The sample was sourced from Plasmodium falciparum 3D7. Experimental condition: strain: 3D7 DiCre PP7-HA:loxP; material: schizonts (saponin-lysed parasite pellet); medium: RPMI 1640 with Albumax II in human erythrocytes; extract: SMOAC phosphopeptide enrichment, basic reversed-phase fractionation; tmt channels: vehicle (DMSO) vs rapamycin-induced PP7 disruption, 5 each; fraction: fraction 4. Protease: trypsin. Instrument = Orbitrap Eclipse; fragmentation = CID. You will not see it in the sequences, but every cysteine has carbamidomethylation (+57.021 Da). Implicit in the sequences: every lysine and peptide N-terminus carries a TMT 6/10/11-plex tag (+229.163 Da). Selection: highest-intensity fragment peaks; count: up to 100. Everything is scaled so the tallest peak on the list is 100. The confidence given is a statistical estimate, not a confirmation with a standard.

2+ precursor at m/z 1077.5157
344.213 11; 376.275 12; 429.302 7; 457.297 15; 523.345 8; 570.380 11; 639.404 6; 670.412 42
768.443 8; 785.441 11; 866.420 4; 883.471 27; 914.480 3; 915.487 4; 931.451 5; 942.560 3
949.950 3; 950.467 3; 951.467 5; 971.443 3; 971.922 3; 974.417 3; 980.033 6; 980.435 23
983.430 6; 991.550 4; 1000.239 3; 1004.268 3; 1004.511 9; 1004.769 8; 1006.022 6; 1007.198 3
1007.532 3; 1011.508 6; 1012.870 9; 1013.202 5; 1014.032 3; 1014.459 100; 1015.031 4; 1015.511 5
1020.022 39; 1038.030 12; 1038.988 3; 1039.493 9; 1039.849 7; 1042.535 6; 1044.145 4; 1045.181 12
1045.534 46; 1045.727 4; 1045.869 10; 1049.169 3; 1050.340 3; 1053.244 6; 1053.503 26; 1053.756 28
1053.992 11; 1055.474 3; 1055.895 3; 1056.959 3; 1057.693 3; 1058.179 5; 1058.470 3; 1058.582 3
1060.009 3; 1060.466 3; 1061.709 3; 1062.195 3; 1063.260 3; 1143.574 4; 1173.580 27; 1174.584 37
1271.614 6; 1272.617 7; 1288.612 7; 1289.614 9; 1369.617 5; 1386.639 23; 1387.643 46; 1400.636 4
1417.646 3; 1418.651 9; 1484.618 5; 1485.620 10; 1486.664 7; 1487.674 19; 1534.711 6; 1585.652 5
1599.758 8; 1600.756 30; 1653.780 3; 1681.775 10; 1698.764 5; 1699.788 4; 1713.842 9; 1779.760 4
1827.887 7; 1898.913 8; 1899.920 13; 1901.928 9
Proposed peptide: NILS(ph)EDMQEDFFK (99%)
Formula: C87[13C]8H147N18[15N]2O32PS
Error: +0.5 ppm
Matched intensity: 31%
Bonds covered: 12 of 12
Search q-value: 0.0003
Taxon: Plasmodium falciparum
Fragment matches: 344.213 [b1], 376.275 [y1], 429.302 [a2], 457.297 [b2], 523.345 [y2], 570.380 [b3], 639.404 [b4-H3PO4], 670.412 [y3], 768.443 [b5-H3PO4], 785.441 [y4], 866.420 [b5], 883.471 [b6-H3PO4], 914.480 [y5], 1042.535 [y6], 1173.580 [y7], 1174.584 [y7 13C], 1271.614 [b9-H3PO4], 1272.617 [b9-H3PO4 13C], 1288.612 [y8], 1289.614 [y8 13C], 1386.639 [b10-H3PO4], 1400.636 [y9-NH3], 1417.646 [y9], 1484.618 [b10], 1486.664 [y10-H3PO4], 1599.758 [y11-H3PO4]